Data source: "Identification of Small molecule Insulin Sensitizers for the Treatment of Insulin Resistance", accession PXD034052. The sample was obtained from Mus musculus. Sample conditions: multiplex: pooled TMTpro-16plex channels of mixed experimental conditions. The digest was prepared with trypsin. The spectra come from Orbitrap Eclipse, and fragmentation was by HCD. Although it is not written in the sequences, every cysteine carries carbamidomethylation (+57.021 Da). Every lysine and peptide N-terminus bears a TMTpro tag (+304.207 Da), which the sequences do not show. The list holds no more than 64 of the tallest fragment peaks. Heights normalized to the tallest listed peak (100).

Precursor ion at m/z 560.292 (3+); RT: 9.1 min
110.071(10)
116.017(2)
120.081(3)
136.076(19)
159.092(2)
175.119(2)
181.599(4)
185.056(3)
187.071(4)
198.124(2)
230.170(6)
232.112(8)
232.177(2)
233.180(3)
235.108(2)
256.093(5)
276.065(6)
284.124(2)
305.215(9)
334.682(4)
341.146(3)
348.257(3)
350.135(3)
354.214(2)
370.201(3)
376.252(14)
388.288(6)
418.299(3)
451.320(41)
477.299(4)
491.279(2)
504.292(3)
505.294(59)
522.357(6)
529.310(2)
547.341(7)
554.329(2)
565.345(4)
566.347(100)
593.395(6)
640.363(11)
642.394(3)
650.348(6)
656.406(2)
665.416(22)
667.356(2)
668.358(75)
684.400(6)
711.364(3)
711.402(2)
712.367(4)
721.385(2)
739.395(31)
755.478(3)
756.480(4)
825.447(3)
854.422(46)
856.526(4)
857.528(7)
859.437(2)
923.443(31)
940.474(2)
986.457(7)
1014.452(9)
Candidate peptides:
- AEYADCVDK (99%)
Modifications: only the fixed ones; Chemical formula: C60[13C]14H117N13[15N]4O24S; Bond coverage: 8 of 8; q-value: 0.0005; Protein's organism: Mus musculus; Measured neutral mass: 1677.854 Da; Order taken from the database: none
Ion assignments: y1 = 451.32 | y2 = 566.35 | y3 = 665.42 | y4 = 825.45 | y5 = 940.47 | b1 = 376.25 | b2 = 505.29 | b3 = 668.36 | b4 = 739.40 | b5 = 854.42 | b6 = 1014.45 | y5-NH3 = 923.44 | b3-H2O = 650.35 | b4-H2O = 721.39 | a1 = 348.26 | a2 = 477.30 | a3 = 640.36 | a4 = 711.40 | a6 = 986.46 | AD internal = 187.07 | YA internal = 235.11 | DC internal = 276.07 | YAD internal = 350.14 | immonium Y = 136.08 | tag ion = 305.22